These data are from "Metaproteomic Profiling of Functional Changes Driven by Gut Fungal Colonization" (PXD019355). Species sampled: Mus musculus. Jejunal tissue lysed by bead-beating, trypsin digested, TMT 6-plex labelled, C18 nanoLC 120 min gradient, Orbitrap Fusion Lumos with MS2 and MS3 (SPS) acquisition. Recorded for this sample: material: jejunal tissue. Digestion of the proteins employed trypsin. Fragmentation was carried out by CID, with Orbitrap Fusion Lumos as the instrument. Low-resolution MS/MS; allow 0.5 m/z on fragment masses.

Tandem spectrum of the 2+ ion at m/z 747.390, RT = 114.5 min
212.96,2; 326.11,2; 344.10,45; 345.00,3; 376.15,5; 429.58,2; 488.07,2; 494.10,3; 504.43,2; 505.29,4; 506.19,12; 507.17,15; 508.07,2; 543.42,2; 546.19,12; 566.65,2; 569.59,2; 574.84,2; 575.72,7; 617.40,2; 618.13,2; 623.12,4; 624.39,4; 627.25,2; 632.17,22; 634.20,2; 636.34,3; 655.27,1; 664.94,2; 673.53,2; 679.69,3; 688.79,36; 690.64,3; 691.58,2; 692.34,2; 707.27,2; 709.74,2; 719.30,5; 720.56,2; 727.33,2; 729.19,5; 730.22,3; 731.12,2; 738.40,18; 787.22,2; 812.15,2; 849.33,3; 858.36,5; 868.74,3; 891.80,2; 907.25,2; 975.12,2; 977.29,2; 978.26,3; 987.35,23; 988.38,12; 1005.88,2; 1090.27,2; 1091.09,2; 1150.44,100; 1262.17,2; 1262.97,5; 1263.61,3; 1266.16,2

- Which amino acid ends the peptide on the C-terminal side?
  Leucine or isoleucine (L/I)

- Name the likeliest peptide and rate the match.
  [TMT6plex]-LYPPSAEYPDL
Certainty: confident, 99%

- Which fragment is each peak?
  {"y3": 344.10, "y4": 507.17, "y6": 707.27, "y9": 988.38, "b2": 506.19, "b5": 787.22, "b6": 858.36, "b7": 987.35, "b8": 1150.44, "precursor-H2O 2+": 738.40, "y4 13C": 508.07}

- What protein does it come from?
  Creatine kinase U-type, mitochondrial (Ckmt1, P30275), residues 47 to 57.

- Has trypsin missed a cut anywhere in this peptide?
  Missed sites: 0.